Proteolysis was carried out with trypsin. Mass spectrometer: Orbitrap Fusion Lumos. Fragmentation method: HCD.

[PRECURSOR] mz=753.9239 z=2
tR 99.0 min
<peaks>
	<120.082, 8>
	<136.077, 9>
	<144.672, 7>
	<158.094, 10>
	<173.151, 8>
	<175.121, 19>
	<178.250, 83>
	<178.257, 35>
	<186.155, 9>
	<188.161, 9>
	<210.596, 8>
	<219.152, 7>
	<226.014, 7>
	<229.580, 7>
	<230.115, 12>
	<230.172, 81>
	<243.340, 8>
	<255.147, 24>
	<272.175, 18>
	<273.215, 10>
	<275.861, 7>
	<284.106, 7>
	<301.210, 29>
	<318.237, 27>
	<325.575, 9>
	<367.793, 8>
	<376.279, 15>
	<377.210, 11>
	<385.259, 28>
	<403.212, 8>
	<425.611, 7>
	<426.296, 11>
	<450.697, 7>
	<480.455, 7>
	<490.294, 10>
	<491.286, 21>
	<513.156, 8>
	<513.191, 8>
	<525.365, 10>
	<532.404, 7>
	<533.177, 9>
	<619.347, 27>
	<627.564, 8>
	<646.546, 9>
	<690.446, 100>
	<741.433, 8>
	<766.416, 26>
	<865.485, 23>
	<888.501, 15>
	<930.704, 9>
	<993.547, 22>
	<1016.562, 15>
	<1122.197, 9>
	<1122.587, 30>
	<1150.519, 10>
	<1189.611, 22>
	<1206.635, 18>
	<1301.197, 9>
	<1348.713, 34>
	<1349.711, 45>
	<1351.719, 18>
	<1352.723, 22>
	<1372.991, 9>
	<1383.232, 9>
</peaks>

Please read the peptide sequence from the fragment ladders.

The precursor at m/z 753.9239, charge 2+, has a neutral mass of 1505.833 Da.

y ladder from the C-terminus, baseline water + proton = 19.018:
y1 175.121: +156.103 = R
y2 272.175: +97.054 = P
y3 385.259: +113.084 = L/I
y? 741.433: +356.174 = an unread stretch
y? 888.501: +147.068 = F
y? 1016.562: +128.061 = Q
y? 1206.635: +190.073 = W(+3.99)
The whole peptide (MH+) lies 300.21 above the last y ion, matching A with the terminal +229.16

From the N-terminus, the b series, with one proton (1.007) as its origin:
b1 301.210: +300.203 = A with the terminal +229.16
b2 491.286: +190.076 = W(+3.99)
b3 619.347: +128.061 = Q
b4 766.416: +147.069 = F
b5 865.485: +99.069 = V
b6 993.547: +128.062 = Q
b7 1122.587: +129.040 = E
End of the b ladder to MH+ - H2O: 366.24 = an unread stretch

The peptide matched here is [TMT6plex]-AW[Trp->Kynurenin]QFVQELPR; its mass is calculated as 1505.819 Da. Caveat: nothing in these steps tells L from I.

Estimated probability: 90%
Fragment assignments:
| m/z | ion |
|---|---|
| 230.172 | tag ion |
| 1122.587 | b7 |
| 301.210 | b1 |
| 385.259 | y3 |
| 619.347 | b3 |
| 766.416 | b4 |
| 255.147 | y2-17 |
| 865.485 | b5 |
| 993.547 | b6 |
| 1189.611 | y9-17 |
| 491.286 | b2 |
| 175.121 | y1 |
| 272.175 | y2 |
| 1206.635 | y9 |
| 888.501 | y7 |
| 1016.562 | y8 |
| 273.215 | a1 |
| 158.094 | y1-17 |
| 120.082 | imm(F) |
| 741.433 | y6 |